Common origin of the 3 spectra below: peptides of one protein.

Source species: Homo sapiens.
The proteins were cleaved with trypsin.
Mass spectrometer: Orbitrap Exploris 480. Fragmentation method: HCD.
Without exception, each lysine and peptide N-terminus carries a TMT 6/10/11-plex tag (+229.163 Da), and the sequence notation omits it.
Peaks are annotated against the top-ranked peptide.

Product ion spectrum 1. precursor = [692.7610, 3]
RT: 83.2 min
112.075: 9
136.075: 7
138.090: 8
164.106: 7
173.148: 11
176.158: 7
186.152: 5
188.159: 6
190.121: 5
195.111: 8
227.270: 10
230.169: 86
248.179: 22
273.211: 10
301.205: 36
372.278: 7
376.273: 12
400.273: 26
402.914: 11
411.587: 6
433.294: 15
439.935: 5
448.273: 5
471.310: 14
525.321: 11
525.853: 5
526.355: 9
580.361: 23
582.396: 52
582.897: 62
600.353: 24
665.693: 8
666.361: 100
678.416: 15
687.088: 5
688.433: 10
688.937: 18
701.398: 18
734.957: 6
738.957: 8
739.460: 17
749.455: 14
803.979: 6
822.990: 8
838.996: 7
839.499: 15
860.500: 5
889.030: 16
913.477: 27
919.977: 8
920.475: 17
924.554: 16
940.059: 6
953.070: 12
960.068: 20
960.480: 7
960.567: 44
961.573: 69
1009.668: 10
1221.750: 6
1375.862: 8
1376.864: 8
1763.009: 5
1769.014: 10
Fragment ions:
376.27,y1
433.29,y2
580.36,y3
525.85,y5^2
582.40,y6^2
1375.86,y8
688.43,y8^2
738.96,y9^2
839.00,y11^2
301.21,b1
400.27,b2
471.31,b3
600.35,b4
701.40,b5
913.48,b7
273.21,a1
372.28,a2
230.17,intact tag
582.90,y6^2 iso1
1376.86,y8 iso1
Sequence: AVAETPDIKLFGK
Confidence: 0.99
Other candidates: none found

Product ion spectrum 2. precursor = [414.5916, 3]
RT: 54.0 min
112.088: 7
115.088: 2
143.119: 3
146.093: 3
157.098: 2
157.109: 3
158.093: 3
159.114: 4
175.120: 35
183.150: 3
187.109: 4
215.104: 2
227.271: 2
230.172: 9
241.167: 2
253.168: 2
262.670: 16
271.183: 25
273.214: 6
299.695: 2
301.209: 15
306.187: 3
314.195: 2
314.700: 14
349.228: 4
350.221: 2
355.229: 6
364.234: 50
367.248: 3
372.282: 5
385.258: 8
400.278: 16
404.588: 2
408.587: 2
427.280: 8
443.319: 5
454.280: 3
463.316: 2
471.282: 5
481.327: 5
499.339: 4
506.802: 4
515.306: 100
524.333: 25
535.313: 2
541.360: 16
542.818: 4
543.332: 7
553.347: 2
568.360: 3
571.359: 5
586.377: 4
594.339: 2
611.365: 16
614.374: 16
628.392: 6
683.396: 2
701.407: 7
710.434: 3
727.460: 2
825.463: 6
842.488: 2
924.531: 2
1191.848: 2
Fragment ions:
175.12,y1
541.36,y4
271.18,y4^2
628.39,y5
314.70,y5^2
727.46,y6
364.23,y6^2
842.49,y7
471.28,y8^2
301.21,b1
400.28,b2
515.31,b3
614.37,b4
701.41,b5
157.11,y1-18
158.09,y1-17
314.20,y2-17
427.28,y3-17
524.33,y4-17
262.67,y4-17^2
611.37,y5-17
306.19,y5-17^2
710.43,y6-17
355.23,y6-18^2
825.46,y7-17
924.53,y8-17
683.40,b5-18
273.21,a1
372.28,a2
586.38,a4
408.59,precursor-18^3
159.11,internal VS-28
187.11,internal VS
215.10,internal VD
367.25,internal PLR
454.28,internal SPLR
112.09,imm(R-17)
230.17,intact tag
Sequence: AVDVSPLRR
Confidence: 0.99
Other candidates: none found

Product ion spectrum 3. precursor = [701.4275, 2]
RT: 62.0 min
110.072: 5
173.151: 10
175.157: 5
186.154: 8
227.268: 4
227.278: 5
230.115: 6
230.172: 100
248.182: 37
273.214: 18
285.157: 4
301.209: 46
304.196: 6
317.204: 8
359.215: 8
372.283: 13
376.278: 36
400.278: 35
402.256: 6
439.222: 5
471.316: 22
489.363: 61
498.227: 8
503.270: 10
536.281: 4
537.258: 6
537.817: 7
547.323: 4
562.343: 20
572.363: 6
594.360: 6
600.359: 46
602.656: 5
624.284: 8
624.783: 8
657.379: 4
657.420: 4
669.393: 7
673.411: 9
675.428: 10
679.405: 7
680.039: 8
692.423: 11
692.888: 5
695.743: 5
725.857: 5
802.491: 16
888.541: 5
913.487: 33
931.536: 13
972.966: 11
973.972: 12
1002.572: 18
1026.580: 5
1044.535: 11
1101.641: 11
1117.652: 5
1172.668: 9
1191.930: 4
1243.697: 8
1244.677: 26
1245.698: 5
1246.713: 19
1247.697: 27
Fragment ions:
376.28,y1
489.36,y2
802.49,y5
931.54,y6
1002.57,y7
1101.64,y8
301.21,b1
400.28,b2
471.32,b3
600.36,b4
913.49,b7
1026.58,b8
273.21,a1
372.28,a2
572.36,a4
692.42,precursor-18^2
230.17,intact tag
Sequence: AVAETPDIK
Confidence: 0.99
Other candidates: none found

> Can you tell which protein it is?
Small ribosomal subunit protein uS7 (RPS5, P46782).

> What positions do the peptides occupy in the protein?
AVAETPDIK (10-18), AVAETPDIKLFGK (10-22), AVDVSPLRR (138-146).

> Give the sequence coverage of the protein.
The peptides cover 22 of the 204 residues, i.e. 11%.